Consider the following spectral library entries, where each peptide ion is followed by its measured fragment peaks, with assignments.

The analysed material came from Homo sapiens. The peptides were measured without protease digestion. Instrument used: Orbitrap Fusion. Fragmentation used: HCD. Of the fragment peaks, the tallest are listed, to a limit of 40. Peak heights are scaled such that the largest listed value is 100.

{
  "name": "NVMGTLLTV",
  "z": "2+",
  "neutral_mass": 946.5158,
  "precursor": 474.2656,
  "MZ": [86.10,88.04,89.06,104.05,118.09,127.09,133.09,141.10,169.10,173.13,173.48,177.11,186.12,187.14,191.13,201.12,214.12,215.14,219.13,254.15,272.11,290.12,314.21,345.16,415.73,457.30,465.26,485.22,581.28,598.30,616.31,617.33,711.39,712.37,716.40,729.40,734.41,812.43,813.42,830.44],
  "h": [64.7,9.3,57.1,12.5,66.7,8.4,51.6,11.9,13.0,15.3,11.8,13.6,86.9,8.7,7.5,11.2,51.9,11.5,100.0,8.5,15.9,10.2,7.3,8.7,15.2,63.2,14.9,8.3,7.5,17.2,17.3,10.2,9.9,25.9,26.0,29.1,16.1,16.0,12.7,22.1],
  "label": ["imm. L/I","","","imm. M","y1+","","","","","","","","a2+","int(TL-CO)","","y2-H2O+","b2+","int(TL)","y2+","","int(MGT-H2O)","int(MGT)","y3-H2O+","b3+","","","p-H2O++","b5-H2O+","","b6-H2O+","b6+","","b7-H2O+","b7-NH3+","y7-H2O+","b7+","y7+","b8-H2O+","b8-NH3+","b8+"]
}
Assignment confidence: confident

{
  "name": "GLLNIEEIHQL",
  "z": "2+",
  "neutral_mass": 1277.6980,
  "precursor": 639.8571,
  "MZ": [110.07,120.08,129.10,132.10,136.08,143.12,171.11,173.13,173.49,183.11,200.14,201.12,228.13,242.15,265.15,266.12,267.12,284.20,353.22,362.18,397.22,425.22,511.32,555.31,596.65,631.85,632.34,637.47,647.82,653.01,661.66,751.38,768.39,769.39,856.37,882.48,995.52,996.52,1016.44,1109.61],
  "h": [58.3,100.0,71.7,19.6,25.0,61.2,41.7,20.7,26.2,15.0,26.2,15.9,45.1,19.5,25.4,16.4,33.1,26.8,16.1,17.5,78.2,18.6,19.3,33.0,16.5,23.2,22.6,15.3,16.7,17.4,15.5,18.2,51.2,87.5,18.3,47.7,18.3,58.5,25.7,15.6],
  "label": ["imm. H","","","y1+","","a2+","b2+","","","","","","","y2-H2O+","","","","b3+","","","y3+","","b5+","","","","","","","","","","y6+","b7+","","b8+","y8+","","",""]
}
Assignment confidence: confident

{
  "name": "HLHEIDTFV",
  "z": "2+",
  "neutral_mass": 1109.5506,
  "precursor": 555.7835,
  "MZ": [84.08,86.10,102.05,110.07,118.09,120.08,129.10,136.08,157.13,173.13,221.13,223.16,251.15,265.15,267.11,301.67,370.20,373.19,380.19,388.21,408.19,414.70,423.71,440.66,446.78,483.25,488.24,495.22,496.32,497.24,517.25,546.78,630.34,745.36,779.48,828.40,846.41,892.56,911.44,993.48],
  "h": [17.9,36.2,6.2,46.2,14.5,100.0,15.6,5.5,5.3,7.8,6.8,7.8,14.4,18.3,12.1,7.1,20.5,16.6,6.8,6.6,11.9,19.6,21.5,8.2,8.7,14.2,16.9,7.7,13.1,32.5,15.8,8.8,11.1,15.0,6.1,20.9,25.6,9.3,6.0,8.4],
  "label": ["","imm. L/I","imm. E","imm. H","y1+","imm. F","","","","","","a2+","b2+","y2+","int(HE)","","b3-H2O+","b6++","int(LHE)","b3+","","b7-H2O++","b7++","","","","b8-H2O++","int(HEID)","","b8++","b4+","p-H2O++","b5+","b6+","","b7-H2O+","b7+","","","b8+"]
}
Assignment confidence: confident